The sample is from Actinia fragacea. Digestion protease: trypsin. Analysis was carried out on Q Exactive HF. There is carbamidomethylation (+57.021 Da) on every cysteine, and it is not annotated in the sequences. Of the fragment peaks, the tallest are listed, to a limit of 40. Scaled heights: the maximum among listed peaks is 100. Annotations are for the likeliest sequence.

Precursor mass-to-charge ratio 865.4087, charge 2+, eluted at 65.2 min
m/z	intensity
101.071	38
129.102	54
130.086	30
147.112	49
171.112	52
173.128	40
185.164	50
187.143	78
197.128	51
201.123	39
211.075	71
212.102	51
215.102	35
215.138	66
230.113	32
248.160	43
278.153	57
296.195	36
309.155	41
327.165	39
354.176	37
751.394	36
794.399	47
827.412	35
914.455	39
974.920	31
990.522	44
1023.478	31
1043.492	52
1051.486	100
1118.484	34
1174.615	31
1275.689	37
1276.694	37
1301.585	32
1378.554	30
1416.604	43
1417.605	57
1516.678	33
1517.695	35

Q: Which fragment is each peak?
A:
- 129.102: y1-H2O
- 130.086: y1-NH3
- 147.112: y1
- 187.143: a2
- 197.128: b2-H2O
- 215.138: b2
- 248.160: y2
- 296.195: b3-H2O
- 751.394: y6
- 914.455: y7
- 1043.492: y8
- 1301.585: y10
- 1416.604: y11
- 1417.605: y11 isotope

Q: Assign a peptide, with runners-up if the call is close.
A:
  LTVDEEEYFENLTK, probability 0.99

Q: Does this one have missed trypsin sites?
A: None were missed.

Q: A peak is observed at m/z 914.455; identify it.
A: m/z 914.455 corresponds to y7, i.e. the last 7 residues (YFENLTK), charge 1+.

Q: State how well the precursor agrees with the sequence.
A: The m/z should be 865.4120 in theory, so the error is -3.8 ppm.

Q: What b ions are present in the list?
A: b2.